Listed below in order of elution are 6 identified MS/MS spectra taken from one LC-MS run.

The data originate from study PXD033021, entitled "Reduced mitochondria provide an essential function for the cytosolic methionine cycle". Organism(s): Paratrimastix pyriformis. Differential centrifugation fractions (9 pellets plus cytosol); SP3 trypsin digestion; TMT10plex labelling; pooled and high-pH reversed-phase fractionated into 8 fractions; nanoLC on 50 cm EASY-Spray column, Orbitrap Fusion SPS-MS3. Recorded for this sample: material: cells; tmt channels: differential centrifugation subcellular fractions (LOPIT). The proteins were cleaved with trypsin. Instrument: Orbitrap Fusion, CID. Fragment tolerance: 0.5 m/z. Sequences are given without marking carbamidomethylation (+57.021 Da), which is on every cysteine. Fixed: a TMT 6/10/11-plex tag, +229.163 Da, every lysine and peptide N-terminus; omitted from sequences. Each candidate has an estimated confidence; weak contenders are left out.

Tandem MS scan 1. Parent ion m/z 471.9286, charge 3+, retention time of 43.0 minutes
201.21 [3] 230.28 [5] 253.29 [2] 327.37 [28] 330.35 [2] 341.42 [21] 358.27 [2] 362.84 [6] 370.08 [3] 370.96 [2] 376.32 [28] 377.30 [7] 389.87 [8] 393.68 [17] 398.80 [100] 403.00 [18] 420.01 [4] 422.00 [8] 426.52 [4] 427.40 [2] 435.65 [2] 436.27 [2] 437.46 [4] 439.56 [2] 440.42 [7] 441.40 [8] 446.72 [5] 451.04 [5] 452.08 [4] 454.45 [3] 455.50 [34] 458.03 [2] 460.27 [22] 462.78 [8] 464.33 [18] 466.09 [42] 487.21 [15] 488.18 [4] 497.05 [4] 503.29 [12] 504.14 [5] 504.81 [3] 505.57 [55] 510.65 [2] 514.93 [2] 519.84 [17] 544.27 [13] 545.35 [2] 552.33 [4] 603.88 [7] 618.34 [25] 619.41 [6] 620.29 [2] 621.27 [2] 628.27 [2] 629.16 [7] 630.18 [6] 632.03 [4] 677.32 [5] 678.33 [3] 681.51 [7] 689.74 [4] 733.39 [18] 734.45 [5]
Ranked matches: {"QEGHDLEK": "high, 99%"}
Ions assigned: 398.80 b_5++ | 466.09 p-H2O+++ | 455.50 b_6++ | 376.32 y_1 | 618.34 y_3 | 341.42 b_4++ | 464.33 y_6++ | 733.39 y_4 | 519.84 b_7++ or y_7-H2O++ | 487.21 b_2 | 544.27 b_3 | 377.30 y_1 13C | 619.41 y_3 13C | 734.45 y_4 13C | 488.18 b_2 13C | 545.35 b_3 13C

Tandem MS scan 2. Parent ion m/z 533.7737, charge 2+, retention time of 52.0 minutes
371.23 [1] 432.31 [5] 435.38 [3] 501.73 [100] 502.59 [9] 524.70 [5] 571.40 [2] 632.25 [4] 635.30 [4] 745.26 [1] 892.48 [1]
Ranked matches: {"SDAEIM(ox)R": "fairly high, 90%"}
Ions assigned: 432.31 b_2 | 524.70 p-H2O++ | 632.25 b_4 | 635.30 y_5 | 435.38 y_3 | 892.48 b_6

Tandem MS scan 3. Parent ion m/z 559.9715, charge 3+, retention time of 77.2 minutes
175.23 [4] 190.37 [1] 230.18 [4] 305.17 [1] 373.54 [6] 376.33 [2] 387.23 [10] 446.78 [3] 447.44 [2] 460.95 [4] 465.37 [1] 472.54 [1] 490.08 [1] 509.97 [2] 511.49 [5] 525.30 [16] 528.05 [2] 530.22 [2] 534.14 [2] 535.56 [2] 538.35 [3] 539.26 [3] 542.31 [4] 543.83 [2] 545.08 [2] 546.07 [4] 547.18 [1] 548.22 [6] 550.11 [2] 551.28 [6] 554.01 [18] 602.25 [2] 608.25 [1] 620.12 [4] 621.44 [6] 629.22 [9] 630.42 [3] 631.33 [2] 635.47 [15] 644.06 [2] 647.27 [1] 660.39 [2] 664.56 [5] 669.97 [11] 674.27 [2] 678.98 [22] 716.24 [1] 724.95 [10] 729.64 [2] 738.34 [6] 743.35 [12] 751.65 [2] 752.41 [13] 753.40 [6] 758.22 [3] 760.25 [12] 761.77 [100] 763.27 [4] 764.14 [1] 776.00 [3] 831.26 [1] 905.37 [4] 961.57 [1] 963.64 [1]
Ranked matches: {"GKEFEGYSFR": "high, 99%"}
Ions assigned: 678.98 b_8++ | 525.30 b_5++ | 635.47 b_7++ | 752.41 b_9++ | 743.35 b_9-H2O++ | 669.97 b_8-H2O++ | 387.23 b_3++ | 629.22 y_5 | 175.23 y_1 | 460.95 b_4++ | 905.37 y_7 | 630.42 y_5 13C | 758.22 y_6

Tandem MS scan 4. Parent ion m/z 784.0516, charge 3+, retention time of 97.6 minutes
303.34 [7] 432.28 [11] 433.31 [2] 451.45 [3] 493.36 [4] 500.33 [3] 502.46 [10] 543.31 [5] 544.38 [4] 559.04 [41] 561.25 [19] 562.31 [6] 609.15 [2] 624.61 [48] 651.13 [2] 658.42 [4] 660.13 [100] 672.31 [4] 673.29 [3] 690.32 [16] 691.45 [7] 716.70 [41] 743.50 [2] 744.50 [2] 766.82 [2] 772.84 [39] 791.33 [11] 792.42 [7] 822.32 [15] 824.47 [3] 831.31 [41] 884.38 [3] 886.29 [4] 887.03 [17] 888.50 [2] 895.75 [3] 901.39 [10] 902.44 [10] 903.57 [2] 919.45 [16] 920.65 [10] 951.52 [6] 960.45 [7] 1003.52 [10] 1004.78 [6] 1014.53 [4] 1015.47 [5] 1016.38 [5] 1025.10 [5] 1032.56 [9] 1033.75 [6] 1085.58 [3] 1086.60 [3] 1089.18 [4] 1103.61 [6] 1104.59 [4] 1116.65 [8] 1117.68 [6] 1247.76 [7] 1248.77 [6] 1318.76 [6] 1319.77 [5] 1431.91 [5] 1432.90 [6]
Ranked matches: {"AAQGTTEDLMALQTEEEQR": "high, 99%"}
Ions assigned: 660.13 b_11++ | 624.61 b_10++ | 559.04 b_9++ | 716.70 b_12++ | 831.31 b_14++ | 561.25 y_4 | 919.45 y_7 | 690.32 y_5 | 822.32 b_14-H2O++ or b_14-NH3++ | 791.33 y_6 | 432.28 y_3 | 502.46 b_8++ | 901.39 y_7-H2O | 1003.52 b_8 | 920.65 y_7 13C | 1032.56 y_8 | 1116.65 b_9 | 691.45 y_5 13C | 303.34 y_2 | 792.42 y_6 13C | 1247.76 b_10 | 1033.75 y_8 13C | 1117.68 b_9 13C | 1318.76 b_11 | 562.31 y_4 13C | 1248.77 b_10 13C | 1103.61 y_9 | 1319.77 b_11 13C | 1431.91 b_12 | 1014.53 y_8-H2O | 658.42 b_5 | 672.31 y_5-H2O | 1104.59 y_9 13C | 500.33 b_3 | 1086.60 y_9-NH3 | 1085.58 y_9-H2O | 888.50 b_7 | 433.31 y_3 13C

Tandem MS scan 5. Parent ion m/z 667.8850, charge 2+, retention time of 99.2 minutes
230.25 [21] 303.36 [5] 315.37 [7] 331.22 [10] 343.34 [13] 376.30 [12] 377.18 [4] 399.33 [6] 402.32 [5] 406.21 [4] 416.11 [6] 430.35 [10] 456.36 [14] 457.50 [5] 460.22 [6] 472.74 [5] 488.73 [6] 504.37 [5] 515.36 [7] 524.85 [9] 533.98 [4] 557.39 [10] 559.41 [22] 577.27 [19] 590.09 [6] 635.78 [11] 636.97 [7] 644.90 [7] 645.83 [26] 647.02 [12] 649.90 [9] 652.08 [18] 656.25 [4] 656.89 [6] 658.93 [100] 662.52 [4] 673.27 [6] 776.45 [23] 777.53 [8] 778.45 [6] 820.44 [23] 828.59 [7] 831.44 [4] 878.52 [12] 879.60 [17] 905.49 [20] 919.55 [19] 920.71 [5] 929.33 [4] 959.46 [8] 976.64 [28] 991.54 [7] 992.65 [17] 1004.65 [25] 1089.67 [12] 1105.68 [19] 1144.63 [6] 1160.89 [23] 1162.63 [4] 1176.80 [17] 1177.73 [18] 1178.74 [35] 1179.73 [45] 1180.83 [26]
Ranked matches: {"TVENFVGLAR": "high, 99%"}
Ions assigned: 658.93 p-H2O++ | 976.64 b_7 | 1004.65 y_9 | 776.45 y_7 | 820.44 b_5 | 559.41 b_3 | 905.49 y_8 | 919.55 b_6 | 1089.67 b_8 | 331.22 b_1 | 430.35 b_2 | 777.53 y_7 13C | 959.46 b_7-NH3 | 515.36 y_5 | 399.33 y_4-NH3 | 402.32 a_2 | 303.36 a_1 | 920.71 b_6 13C | 656.25 b_4-NH3 | 662.52 y_6

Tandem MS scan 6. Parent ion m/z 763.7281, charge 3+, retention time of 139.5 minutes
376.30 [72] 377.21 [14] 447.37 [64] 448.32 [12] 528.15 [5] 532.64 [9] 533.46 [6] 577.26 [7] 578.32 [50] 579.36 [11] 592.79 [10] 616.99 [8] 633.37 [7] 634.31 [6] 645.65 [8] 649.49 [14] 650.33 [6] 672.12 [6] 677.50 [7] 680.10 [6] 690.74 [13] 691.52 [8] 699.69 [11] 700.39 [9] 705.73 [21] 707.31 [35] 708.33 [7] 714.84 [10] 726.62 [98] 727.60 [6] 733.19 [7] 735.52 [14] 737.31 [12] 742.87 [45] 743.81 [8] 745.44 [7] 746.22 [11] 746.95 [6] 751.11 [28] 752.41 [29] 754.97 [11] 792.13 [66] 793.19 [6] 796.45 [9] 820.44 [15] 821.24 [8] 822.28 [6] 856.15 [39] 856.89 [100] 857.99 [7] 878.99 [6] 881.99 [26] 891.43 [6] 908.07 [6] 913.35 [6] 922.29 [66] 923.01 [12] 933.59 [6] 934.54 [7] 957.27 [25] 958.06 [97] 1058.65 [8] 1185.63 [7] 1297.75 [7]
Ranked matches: {"QFFADCGEITALEMAK": "high, 99%"}
Ions assigned: 856.89 b_13++ | 726.62 y_11++ | 376.30 y_1 | 922.29 b_14++ | 792.13 b_12++ | 447.37 y_2 | 578.32 y_3 | 707.31 y_4 | 957.27 b_15++ or y_15-H2O++ | 820.44 y_5 | 649.49 b_9++ | 377.21 y_1 13C | 735.52 b_11++ | 690.74 b_10-H2O++ | 448.32 y_2 13C | 699.69 b_10++ | 579.36 y_3 13C | 592.79 b_8++ | 708.33 y_4 13C | 1297.75 b_9 | 891.43 y_6